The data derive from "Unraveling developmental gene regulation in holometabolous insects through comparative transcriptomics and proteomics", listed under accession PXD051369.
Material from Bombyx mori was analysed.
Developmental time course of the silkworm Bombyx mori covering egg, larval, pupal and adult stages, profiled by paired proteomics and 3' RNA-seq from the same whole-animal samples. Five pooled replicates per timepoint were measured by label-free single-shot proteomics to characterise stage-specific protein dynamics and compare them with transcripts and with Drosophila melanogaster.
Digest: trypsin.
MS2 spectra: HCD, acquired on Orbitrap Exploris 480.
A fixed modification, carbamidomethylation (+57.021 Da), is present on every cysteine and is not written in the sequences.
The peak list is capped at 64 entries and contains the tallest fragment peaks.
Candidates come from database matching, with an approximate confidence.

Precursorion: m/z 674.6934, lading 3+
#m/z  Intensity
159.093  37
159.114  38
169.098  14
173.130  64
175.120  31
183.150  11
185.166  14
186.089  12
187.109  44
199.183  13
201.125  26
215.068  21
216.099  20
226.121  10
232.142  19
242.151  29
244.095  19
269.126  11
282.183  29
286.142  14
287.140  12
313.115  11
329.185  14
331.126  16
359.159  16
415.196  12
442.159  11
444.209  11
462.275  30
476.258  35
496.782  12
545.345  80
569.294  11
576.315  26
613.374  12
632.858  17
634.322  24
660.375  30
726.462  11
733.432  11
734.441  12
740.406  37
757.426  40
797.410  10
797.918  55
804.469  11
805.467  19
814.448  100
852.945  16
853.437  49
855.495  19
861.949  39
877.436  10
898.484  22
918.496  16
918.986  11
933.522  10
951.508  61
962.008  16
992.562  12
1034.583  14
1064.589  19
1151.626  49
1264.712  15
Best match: VSIQDSQISLHGPN[+0.9840]SIIGR
Chance of being right: 0.99
Alternatives: none in contention
Bonds covered: 15 of 18
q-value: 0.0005
Labelled peaks:
m/z 159.114: a2
m/z 169.098: b2-H2O
m/z 173.130: int SI-CO
m/z 175.120: y1
m/z 187.109: b2
m/z 201.125: int SI
m/z 216.099: int SQ
m/z 232.142: y2
m/z 242.151: int IQ
m/z 244.095: int QD
m/z 282.183: b3-H2O
m/z 313.115: int QDS-H2O
m/z 329.185: int SIQ
m/z 331.126: int QDS
m/z 444.209: int SIQD
m/z 476.258: y9²⁺
m/z 545.345: y5
m/z 576.315: y11²⁺
m/z 632.858: y12²⁺
m/z 660.375: y6
m/z 740.406: y14²⁺
m/z 757.426: y7
m/z 797.918: y15²⁺
m/z 814.448: y8
m/z 852.945: y16-H2O²⁺
m/z 861.949: y16²⁺
m/z 918.496: y17²⁺
m/z 951.508: y9
m/z 962.008: y18²⁺
m/z 1064.589: y10
m/z 1151.626: y11
m/z 1264.712: y12